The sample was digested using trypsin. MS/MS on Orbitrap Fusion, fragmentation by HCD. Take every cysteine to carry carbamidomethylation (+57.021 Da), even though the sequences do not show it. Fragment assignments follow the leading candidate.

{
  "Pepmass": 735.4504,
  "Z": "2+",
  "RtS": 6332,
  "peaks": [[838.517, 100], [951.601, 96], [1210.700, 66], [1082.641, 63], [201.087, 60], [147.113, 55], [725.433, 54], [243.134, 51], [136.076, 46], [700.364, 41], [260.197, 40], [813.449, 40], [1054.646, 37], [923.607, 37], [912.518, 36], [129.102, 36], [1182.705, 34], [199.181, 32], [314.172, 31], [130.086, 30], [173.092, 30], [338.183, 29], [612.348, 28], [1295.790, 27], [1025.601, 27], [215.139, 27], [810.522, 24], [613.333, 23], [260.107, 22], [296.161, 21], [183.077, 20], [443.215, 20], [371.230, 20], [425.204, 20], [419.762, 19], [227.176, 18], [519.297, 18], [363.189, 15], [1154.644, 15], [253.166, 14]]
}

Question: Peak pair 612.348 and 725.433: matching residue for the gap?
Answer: Difference 113.085, in line with leucine or isoleucine (L/I) (residue mass 113.084).

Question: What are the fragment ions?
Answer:
129.102,y1-18
130.086,y1-17
147.113,y1
199.181,int(LL-28)
215.139,int(EL-28)
227.176,int(LL)
243.134,int(EL)
253.166,b2-17
260.107,int(MQ)
260.197,y2
371.230,y3-17
419.762,b8(2+)
519.297,y4
612.348,b6
725.433,b7
810.522,a8
838.517,b8
923.607,a9
951.601,b9
1054.646,a10
1082.641,b10
1182.705,y11-18
1210.700,b11

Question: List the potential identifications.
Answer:
1. IRGVGELLLMQIK	very strong, 99%
Probably co-isolated: EALELVISHLTDK (2+), giving b2 201.087, b3 314.172, y3 363.189, b4 443.215, y5 613.333, y6 700.364, y7 813.449, y8 912.518, y9 1025.601, y10 1154.644